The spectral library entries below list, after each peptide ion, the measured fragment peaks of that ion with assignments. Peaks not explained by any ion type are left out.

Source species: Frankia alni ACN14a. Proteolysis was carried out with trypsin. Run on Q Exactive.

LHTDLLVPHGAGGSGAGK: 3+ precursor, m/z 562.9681
	129.102	0.26 (y1-H2O)
	130.086	0.11 (y1-NH3)
	147.113	0.14 (y1)
	204.134	0.16 (y2)
	223.156	0.26 (a2)
	235.120	0.21 (int PH)
	251.150	1.00 (b2)
	330.166	0.39 (int TDL)
	399.696	0.31 (y10²⁺)
	439.217	0.21 (y11-H2O²⁺)
	443.249	0.22 (int TDLL)
	448.222	0.43 (y11²⁺)
	525.273	0.17 (y17³⁺)
	533.271	0.14 (y7)
	556.967	0.10 (precursor-H2O³⁺)
	580.310	0.19 (b5)
	604.304	0.12 (y8)
	661.326	0.65 (y9)
	675.385	0.09 (b6-H2O)
	774.452	0.14 (b7-H2O)
	792.461	0.11 (b7)
	798.384	0.23 (y10)
	877.433	0.09 (y11-H2O)
	895.438	0.91 (y11)
Est. probability: 99%

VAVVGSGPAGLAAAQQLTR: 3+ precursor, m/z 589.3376
	143.118	0.29 (a2)
	171.113	0.80 (b2)
	175.119	0.56 (y1)
	215.139	0.13 (int LT)
	270.181	0.56 (b3)
	276.167	0.32 (y2)
	389.252	0.19 (y3)
	517.310	0.39 (y4)
	645.367	0.50 (y5)
	716.405	0.77 (y6)
	787.442	1.00 (y7)
	795.440	0.22 (b10)
	858.479	1.00 (y8)
	971.564	0.14 (y9)
	1028.582	0.32 (y10)
Est. probability: 99%